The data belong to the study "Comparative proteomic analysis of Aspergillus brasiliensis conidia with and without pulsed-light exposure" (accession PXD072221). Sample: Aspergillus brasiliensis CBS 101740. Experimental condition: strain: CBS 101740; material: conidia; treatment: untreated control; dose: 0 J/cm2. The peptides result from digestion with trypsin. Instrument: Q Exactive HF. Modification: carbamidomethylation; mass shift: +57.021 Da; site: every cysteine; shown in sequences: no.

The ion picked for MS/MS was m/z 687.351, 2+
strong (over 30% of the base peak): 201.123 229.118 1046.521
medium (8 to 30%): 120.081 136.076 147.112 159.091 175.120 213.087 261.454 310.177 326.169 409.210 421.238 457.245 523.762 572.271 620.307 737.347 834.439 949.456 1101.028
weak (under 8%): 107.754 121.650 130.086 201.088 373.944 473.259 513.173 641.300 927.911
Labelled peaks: y1 +K 147.112, y2 +Y 310.177, y3 +F 457.245, y4 +Y 620.307, y6 +LT 834.439, y7 +D 949.456, y8 +P 1046.521, y8(2+) 523.762, b2 +DL 229.118, y1-NH3 130.086, y6-NH3(2+) 409.210, a2 201.123, int. PD 213.087, int. PDL 326.169, int. PDLTYF 737.347, Imm-F 120.081, Imm-Y 136.076
Leading candidate: DLVPDLTYFYK (99%)
Mods: none
Calculated monoisotopic mass: 1372.6915 Da
Explained intensity: 78%
Backbone bonds with an ion: 8 of 10
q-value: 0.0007
Source protein: Succinate dehydrogenase [ubiquinone] iron-sulfur subunit, mitochondrial (ASPBRDRAFT_50121, A0A1L9UZM1)
Protein positions: 165-175
Organism: Aspergillus brasiliensis
Residues whose order the peaks leave open: D1-L2, L6-T7